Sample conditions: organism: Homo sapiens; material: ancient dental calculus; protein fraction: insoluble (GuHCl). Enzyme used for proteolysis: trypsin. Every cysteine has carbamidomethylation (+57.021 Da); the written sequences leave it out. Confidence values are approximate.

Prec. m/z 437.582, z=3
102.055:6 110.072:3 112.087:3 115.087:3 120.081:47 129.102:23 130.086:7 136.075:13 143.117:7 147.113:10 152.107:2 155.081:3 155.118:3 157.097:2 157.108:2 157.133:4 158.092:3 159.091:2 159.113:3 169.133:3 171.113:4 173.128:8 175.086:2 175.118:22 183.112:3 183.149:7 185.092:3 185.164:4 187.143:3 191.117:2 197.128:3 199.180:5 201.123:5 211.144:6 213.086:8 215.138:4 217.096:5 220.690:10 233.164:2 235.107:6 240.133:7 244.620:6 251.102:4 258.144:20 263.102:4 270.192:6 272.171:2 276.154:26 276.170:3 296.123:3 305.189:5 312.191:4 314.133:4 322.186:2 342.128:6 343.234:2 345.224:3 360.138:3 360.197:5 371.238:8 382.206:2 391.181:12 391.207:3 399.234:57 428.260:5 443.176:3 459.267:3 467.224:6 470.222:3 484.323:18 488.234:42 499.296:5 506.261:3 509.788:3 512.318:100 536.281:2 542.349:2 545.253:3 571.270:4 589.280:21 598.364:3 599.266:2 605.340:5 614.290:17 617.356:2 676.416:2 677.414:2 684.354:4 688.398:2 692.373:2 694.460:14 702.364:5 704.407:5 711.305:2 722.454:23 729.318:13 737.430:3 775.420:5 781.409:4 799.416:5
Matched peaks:
mz,ion
147.113,y1
276.154,y2
391.181,y3
488.234,y4
244.620,y4^2
589.280,y5
702.364,y6
799.416,y7
270.192,b2
399.234,b3
512.318,b4
305.189,b5^2
722.454,b6
129.102,y1-H2O
130.086,y1-NH3
258.144,y2-H2O
470.222,y4-H2O
571.270,y5-H2O
684.354,y6-H2O
781.409,y7-H2O
391.207,y7-H2O^2
382.206,b3-NH3
191.117,b3-H2O^2
371.238,a3
484.323,a4
694.460,a6
183.149,internal-LP-CO
185.092,internal-PD-CO
187.143,internal-LT-CO
197.128,internal-LT-H2O
211.144,internal-LP
213.086,internal-PD
215.138,internal-LT
296.123,internal-TPD-H2O
312.191,internal-PLT
314.133,internal-TPD
342.128,internal-PDE
443.176,internal-TPDE
102.055,immonium E
112.087,immonium R-NH3
ID: RLELPLTPDEK (99%)
Molecular formula: C58H99N15O19; Calculated monoisotopic mass: 1309.7242 Da; Matched intensity: 61%; Backbone bonds with an ion: 9 of 10; Neutral mass: 1309.724 Da; Order not shown by the fragments: R1-L2